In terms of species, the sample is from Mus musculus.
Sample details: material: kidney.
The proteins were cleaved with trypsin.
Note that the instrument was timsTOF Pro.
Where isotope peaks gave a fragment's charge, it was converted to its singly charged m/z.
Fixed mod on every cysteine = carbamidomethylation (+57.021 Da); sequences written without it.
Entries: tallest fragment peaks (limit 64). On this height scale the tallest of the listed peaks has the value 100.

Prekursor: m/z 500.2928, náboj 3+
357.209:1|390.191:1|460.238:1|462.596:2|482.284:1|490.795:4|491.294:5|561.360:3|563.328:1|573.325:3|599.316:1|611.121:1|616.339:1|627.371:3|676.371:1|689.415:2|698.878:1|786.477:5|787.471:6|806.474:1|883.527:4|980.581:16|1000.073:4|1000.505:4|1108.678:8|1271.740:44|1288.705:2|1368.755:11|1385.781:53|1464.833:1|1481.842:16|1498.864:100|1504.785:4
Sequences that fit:
#1 LNYKPPPQK[+86.0368]SLK, 90%
PTMs: hydroxyisobutyrylation on K9
Molecular formula: C70H115N17O19
Explained intensity: 85%
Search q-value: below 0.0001
Precursor neutral mass: 1497.857 Da
Residues the ladder does not order: K9-K12
Ions assigned: 357.209 is b6 2+, 462.596 is y11 3+, 482.284 is y8-NH3 2+, 490.795 is y8 2+, 491.294 is y8 2+ iso1, 561.360 is y4, 599.316 is b5-NH3, 616.339 is b5, 627.371 is y10-H2O 2+, 689.415 is y5, 786.477 is y6, 883.527 is y7, 980.581 is y8, 1108.678 is y9, 1271.740 is y10, 1368.755 is y11-NH3, 1385.781 is y11, 1498.864 is precursor